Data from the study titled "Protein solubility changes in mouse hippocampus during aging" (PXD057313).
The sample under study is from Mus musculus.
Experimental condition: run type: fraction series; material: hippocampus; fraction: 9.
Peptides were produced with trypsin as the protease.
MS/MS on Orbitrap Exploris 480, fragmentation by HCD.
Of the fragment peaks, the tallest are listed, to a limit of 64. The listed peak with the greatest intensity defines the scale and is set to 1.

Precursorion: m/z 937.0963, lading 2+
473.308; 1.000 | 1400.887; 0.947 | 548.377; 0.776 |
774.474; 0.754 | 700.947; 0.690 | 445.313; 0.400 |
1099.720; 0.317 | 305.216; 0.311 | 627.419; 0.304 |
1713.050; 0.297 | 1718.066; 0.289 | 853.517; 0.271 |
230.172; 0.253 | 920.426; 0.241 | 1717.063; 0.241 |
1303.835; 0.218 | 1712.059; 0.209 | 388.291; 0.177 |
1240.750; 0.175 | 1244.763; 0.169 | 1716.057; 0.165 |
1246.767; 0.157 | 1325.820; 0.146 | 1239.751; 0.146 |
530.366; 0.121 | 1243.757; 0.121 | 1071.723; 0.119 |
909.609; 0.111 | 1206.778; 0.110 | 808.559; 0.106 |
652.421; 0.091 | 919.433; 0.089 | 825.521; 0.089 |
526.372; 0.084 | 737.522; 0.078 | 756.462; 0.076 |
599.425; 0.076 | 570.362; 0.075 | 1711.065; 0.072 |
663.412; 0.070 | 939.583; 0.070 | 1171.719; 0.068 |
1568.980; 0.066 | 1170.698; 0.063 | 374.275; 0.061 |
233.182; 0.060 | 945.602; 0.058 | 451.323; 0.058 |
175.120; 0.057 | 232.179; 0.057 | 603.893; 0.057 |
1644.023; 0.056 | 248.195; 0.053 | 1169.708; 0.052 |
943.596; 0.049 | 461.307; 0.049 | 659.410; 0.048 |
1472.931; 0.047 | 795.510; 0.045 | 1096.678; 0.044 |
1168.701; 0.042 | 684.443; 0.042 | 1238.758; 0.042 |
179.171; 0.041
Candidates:
#1 [+304.2071]-PAPPK[+304.2071]PEPK[+304.2071], probable, 85%
#2 [+304.2071]-AK[+304.2071]PPPEPPK[+304.2071], unlikely, 10%
PTMs: a TMTpro tag on the N-terminus, a TMTpro tag on K5 and a TMTpro tag on K9; Elemental formula: C69[13C]21H148N14[15N]6O21; Matched intensity: 61%; Bond coverage: 6 of 8; Neutral mass: 1872.178 Da
Peak labels, taking the likeliest candidate:
intact tag 305.216
a1 374.275
a2 445.313
y1 451.323
b2 473.308
y2-H2O 530.366
y2 548.377
b3 570.362
y5++ 603.893
int. PPK[+304.2071] 627.419
y6++ 652.421
y3-H2O 659.410
b7++ 663.412
y7++ 700.947
y4-H2O 756.462
y4 774.474
int. PPK[+304.2071]PE 853.517
a5 1071.723
b5 1099.720
y5 1206.778
y6 1303.835
b7 1325.820
y7 1400.887